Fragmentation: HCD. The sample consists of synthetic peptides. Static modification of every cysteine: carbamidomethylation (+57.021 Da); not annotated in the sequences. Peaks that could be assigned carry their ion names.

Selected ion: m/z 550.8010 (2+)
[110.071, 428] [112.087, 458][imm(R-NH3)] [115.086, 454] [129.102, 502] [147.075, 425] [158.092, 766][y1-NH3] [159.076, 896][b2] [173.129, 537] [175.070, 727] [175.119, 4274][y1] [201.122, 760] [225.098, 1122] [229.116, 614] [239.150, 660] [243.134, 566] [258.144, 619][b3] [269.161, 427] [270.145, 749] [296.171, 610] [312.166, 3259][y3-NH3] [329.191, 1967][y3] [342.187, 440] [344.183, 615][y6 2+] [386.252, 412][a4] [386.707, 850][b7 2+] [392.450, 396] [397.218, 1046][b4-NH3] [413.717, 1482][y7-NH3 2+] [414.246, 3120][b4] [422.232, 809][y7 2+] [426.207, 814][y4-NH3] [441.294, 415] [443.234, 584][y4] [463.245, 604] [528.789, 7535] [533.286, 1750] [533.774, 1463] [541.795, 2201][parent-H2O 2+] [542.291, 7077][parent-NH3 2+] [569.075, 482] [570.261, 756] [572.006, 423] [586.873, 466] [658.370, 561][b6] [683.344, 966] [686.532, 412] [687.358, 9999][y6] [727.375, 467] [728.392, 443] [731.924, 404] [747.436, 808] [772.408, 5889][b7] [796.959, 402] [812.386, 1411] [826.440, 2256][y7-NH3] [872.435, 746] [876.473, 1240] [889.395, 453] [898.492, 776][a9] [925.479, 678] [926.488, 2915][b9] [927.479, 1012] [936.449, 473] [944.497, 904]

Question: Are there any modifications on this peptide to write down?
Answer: No, none.

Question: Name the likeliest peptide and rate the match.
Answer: TGVRPFNPGR 99%

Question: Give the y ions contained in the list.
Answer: y1, y3, y4, y6 and y7.

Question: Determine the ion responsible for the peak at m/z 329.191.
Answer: The signal at m/z 329.191 corresponds to y3, namely the last 3 residues (PGR), charge 1+.

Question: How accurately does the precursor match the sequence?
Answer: Referenced to the computed m/z of 550.8016, the error is -1.1 ppm.